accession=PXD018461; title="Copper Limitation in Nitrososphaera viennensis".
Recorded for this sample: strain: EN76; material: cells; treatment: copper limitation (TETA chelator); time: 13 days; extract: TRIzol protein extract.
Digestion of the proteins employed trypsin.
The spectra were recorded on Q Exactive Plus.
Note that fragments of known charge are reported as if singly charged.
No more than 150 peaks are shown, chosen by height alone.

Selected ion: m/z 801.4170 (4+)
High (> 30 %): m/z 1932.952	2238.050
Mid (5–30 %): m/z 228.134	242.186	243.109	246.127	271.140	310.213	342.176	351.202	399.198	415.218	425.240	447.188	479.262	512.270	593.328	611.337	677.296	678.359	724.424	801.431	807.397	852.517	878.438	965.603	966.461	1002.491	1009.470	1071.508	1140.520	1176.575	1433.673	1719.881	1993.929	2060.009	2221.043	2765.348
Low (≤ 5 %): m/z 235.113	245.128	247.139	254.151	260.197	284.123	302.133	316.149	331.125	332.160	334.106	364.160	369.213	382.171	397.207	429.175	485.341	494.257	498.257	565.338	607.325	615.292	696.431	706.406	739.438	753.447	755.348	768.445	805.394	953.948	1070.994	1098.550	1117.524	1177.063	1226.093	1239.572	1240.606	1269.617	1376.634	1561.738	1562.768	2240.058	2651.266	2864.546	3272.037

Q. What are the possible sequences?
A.
- IKPVIDSVLPFSDMVKGHVMMAEAQQFGK: 0.99

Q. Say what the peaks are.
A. 242.186 b2, 245.128 PF internal, 284.123 DSV-H2O internal, 302.133 DSV internal, 310.213 PVI internal, 316.149 IDS internal, 332.160 PFS internal, 334.106 SDM internal, 351.202 y3, 415.218 VIDS internal, 425.240 PVID internal, 447.188 PFSD internal, 479.262 y4, 512.270 PVIDS internal, 607.325 y5, 611.337 PVIDSV internal, 677.296 PFSDMV internal, 678.359 y6, 706.406 b13^2+, 753.447 b7, 807.397 y7, 852.517 b8, 878.438 y8, 953.948 y17^2+, 965.603 b9, 1009.470 y9, 1070.994 y19^2+, 1140.520 y10, 1239.572 y11, 1376.634 y12, 1433.673 y13, 1561.738 y14, 1993.929 y18, 2221.043 y20-NH3, 2238.050 y20, 2765.348 y25

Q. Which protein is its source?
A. Putative NAD-dependent alcohol dehydrogenase (adh4, A0A060HUC6), residues 316 to 344.

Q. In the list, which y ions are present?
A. y3, y4, y5, y6, y7, y8, y9, y10, y11, y12, y13, y14, y17, y18, y19, y20 and y25.

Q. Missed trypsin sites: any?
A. 1 (after K16).

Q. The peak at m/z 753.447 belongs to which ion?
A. m/z 753.447 is due to b7, that is, the first 7 residues (IKPVIDS), charge 1+.